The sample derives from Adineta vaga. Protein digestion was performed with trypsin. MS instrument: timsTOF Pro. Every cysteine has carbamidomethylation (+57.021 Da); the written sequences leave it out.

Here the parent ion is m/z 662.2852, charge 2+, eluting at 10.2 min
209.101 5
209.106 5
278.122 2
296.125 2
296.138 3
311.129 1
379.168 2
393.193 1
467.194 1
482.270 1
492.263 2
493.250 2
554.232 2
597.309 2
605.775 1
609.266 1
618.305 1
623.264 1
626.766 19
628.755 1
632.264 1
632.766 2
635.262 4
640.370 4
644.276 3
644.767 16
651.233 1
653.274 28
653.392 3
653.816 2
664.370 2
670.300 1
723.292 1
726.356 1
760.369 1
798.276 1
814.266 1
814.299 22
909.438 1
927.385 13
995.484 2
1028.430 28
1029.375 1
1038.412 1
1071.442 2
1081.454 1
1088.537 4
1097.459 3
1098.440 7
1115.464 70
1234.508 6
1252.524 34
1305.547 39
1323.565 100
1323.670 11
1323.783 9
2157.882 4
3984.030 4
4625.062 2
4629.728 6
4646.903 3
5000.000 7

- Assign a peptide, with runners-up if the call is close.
  - AHSTLCTCMSR [firm, 99%]

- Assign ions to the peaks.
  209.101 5 b2
209.106 5 unassigned
278.122 2 b3-18
296.125 2 unassigned
296.138 3 b3
311.129 1 unassigned
379.168 2 b4-18
393.193 1 y3
467.194 1 unassigned
482.270 1 unassigned
492.263 2 b5-18
493.250 2 unassigned
554.232 2 unassigned
597.309 2 unassigned
605.775 1 unassigned
609.266 1 unassigned
618.305 1 unassigned
623.264 1 unassigned
626.766 19 y10^2+
628.755 1 unassigned
632.264 1 unassigned
632.766 2 unassigned
635.262 4 unassigned
640.370 4 unassigned
644.276 3 unassigned
644.767 16 unassigned
651.233 1 unassigned
653.274 28 p-18^2+
653.392 3 unassigned
653.816 2 unassigned
664.370 2 unassigned
670.300 1 b6
723.292 1 unassigned
726.356 1 unassigned
760.369 1 unassigned
798.276 1 unassigned
814.266 1 unassigned
814.299 22 y6
909.438 1 unassigned
927.385 13 y7
995.484 2 unassigned
1028.430 28 y8
1029.375 1 unassigned
1038.412 1 unassigned
1071.442 2 unassigned
1081.454 1 unassigned
1088.537 4 unassigned
1097.459 3 y9-18
1098.440 7 y9-17
1115.464 70 y9
1234.508 6 y10-18
1252.524 34 y10
1305.547 39 unassigned
1323.565 100 p
1323.670 11 unassigned
1323.783 9 unassigned
2157.882 4 unassigned
3984.030 4 unassigned
4625.062 2 unassigned
4629.728 6 unassigned
4646.903 3 unassigned
5000.000 7 unassigned

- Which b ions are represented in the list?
  b2, b3 and b6.